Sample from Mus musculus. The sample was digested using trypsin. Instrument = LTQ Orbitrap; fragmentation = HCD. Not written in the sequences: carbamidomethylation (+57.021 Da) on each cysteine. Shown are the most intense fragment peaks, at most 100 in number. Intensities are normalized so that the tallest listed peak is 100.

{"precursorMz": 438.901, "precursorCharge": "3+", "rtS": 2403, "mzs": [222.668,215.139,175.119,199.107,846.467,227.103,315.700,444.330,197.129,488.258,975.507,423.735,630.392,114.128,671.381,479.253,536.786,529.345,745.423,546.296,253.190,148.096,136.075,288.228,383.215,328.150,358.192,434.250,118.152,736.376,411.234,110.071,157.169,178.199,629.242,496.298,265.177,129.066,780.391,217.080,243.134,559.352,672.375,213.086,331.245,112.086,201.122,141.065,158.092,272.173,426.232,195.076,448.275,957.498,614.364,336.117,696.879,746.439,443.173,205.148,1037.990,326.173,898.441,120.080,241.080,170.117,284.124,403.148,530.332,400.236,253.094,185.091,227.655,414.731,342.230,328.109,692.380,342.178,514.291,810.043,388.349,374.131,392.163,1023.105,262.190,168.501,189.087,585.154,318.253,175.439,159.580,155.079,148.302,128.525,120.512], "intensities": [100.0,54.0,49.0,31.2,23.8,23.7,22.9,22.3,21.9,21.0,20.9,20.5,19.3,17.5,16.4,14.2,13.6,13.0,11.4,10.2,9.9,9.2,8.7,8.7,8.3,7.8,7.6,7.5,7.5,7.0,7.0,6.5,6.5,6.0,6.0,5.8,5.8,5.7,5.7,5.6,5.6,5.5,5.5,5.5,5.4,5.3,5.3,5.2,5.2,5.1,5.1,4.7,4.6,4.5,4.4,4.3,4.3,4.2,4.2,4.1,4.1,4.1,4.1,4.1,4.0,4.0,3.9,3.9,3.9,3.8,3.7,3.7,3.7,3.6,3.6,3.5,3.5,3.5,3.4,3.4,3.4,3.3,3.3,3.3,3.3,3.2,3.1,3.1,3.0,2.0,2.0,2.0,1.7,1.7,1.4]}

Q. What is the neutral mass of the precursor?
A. Neutral mass: 1313.681 Da; formula: (m/z − 1.00728) × 3.

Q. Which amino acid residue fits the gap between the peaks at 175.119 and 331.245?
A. With a residue mass of 156.126, lysine (K) with dimethylation matches the gap of 156.126.

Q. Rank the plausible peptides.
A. ELPETDADLK[Dimethyl]R [90%]

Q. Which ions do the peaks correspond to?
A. 112.086 (immonium R-17), 158.092 (y1-17), 175.119 (y1), 189.087 (int. TD-28), 199.107 (int. PE-28), 215.139 (a2), 217.080 (int. TD), 222.668 (y3^2+), 227.103 (int. PE), 243.134 (b2), 315.700 (y5^2+), 328.150 (int. PET), 331.245 (y2), 358.192 (y9^3+), 403.148 (int. TDAD), 414.731 (y7-18^2+), 423.735 (y7^2+), 444.330 (y3), 479.253 (y8-18^2+), 488.258 (y8^2+), 536.786 (y9^2+), 559.352 (y4), 629.242 (int. PETDAD), 630.392 (y5), 745.423 (y6), 846.467 (y7), 957.498 (y8-18), 975.507 (y8)